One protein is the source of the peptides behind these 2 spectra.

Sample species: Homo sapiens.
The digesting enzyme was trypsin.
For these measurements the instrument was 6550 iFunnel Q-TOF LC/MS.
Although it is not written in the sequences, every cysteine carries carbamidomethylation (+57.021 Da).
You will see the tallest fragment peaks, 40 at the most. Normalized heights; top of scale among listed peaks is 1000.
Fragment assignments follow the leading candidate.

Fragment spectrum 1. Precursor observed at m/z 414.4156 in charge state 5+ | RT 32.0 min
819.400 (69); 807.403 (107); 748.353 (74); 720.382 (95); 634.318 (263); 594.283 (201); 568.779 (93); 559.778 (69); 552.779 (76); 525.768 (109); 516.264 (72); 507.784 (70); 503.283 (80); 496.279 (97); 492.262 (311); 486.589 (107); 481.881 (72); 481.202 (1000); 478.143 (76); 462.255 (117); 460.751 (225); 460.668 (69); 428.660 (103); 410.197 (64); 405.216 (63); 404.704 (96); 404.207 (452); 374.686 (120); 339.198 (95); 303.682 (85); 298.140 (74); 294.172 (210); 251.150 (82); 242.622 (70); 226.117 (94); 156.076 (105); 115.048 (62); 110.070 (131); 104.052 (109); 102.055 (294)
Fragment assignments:
* 492.262 = y4
* 720.382 = y6 +DL
* 807.403 = y7 +S
* 404.207 = y7++
* 460.751 = y8++ +L
* 568.779 = y10++ +SE
* 251.150 = b2 +HL
* 481.202 = b4 +DD
* 594.283 = b5 +L
* 748.353 = b7 +PG
* 374.686 = b7++
* 819.400 = b8 +A
* 410.197 = b8++
* 516.264 = y9-H2O++
* 559.778 = y10-H2O++
* 226.117 = internal PGA
* 102.055 = E immonium
* 110.070 = H immonium
Best candidate: HLDDLPGALSELSDLHAHK
How sure: 99%

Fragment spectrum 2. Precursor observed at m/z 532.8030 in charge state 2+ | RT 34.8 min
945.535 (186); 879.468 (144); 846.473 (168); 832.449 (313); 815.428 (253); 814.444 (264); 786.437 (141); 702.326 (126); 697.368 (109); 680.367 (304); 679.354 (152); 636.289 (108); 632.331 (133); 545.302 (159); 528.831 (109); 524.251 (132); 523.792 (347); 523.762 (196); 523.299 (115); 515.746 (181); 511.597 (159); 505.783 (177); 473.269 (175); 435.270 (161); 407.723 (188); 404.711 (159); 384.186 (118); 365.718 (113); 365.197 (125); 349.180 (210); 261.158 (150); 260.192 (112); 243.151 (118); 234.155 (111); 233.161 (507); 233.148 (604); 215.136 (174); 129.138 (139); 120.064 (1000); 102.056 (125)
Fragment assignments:
* 120.064 = y1 +T
* 233.148 = y2 +L
* 261.158 = b2 +FL
* 545.302 = b5 +ANV
* 632.331 = b6 +S
* 832.449 = b8 +TV
* 945.535 = b9 +L
* 102.056 = y1-H2O
* 215.136 = y2-H2O
* 786.437 = y8-H2O
* 814.444 = b8-H2O
* 815.428 = b8-NH3
* 233.161 = a2
* 523.792 = prec-H2O++
Best candidate: FLANVSTVLT
How sure: 99%

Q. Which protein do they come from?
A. Hemoglobin subunit alpha (HBA, P01966, Bos taurus).

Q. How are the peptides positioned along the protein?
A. HLDDLPGALSELSDLHAHK (73-91), FLANVSTVLT (129-138).

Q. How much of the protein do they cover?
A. The coverage comes to 29 of 142 residues, or 20%.